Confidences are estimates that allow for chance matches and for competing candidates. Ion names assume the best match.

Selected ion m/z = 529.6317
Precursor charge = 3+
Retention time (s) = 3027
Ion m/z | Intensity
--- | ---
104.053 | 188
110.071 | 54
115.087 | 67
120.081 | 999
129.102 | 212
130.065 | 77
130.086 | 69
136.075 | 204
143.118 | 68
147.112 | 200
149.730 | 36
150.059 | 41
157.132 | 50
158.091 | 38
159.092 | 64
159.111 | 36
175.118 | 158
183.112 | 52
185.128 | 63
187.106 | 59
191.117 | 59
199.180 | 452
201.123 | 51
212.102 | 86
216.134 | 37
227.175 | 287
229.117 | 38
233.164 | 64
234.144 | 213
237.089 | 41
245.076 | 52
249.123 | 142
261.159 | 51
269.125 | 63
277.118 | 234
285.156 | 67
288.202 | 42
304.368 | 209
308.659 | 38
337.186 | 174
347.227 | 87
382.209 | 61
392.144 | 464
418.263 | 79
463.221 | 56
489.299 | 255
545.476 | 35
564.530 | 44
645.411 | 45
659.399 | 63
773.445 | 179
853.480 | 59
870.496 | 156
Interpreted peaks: {"y1": 147.112, "y2": 234.144, "y3": 347.227, "y4": 418.263, "y5": 489.299, "y7": 659.399, "y8": 773.445, "y9": 870.496, "b2": 227.175, "y1-H2O": 129.102, "y1-NH3": 130.086, "y2-H2O": 216.134, "y4-NH3++": 201.123, "y9-NH3": 853.480, "a2": 199.180, "int. LA-CO": 157.132, "int. LA": 185.128, "int. PN": 212.102, "int. LF-CO": 233.164, "int. ED": 245.076, "int. FE-CO": 249.123, "int. LF": 261.159, "int. PNG": 269.125, "int. FE": 277.118, "int. NGL": 285.156, "int. FED": 392.144, "imm. F": 120.081}
Best hit: ILFEDVPNGLAALSK
Conf.: firm
Modifications: none
Elemental formula: C73H119N17O22
Monoisotopic mass: 1585.8716 Da
Error: +1.1 ppm
Share of listed intensity explained: 70%
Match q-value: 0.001
Order not fixed by the main ion series: F3-V6, G9-L10

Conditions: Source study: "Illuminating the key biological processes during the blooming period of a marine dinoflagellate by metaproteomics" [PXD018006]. Species sampled: Prorocentrum donghaiense. Metaproteomic comparison of field-collected cells of the bloom-forming marine dinoflagellate Prorocentrum donghaiense at non-bloom, mid-bloom and late-bloom stages, asking how high biomass growth is sustained under low CO2 and inorganic nutrients. The deposited runs appear to be high-pH fractions of peptide samples. Sample conditions: material: cells (field phytoplankton); setting: coastal sea, dinoflagellate bloom area; extract: tryptic peptides, high-pH reversed-phase fraction. Protease: trypsin. Mass spectrometer Q Exactive HF, fragmentation HCD.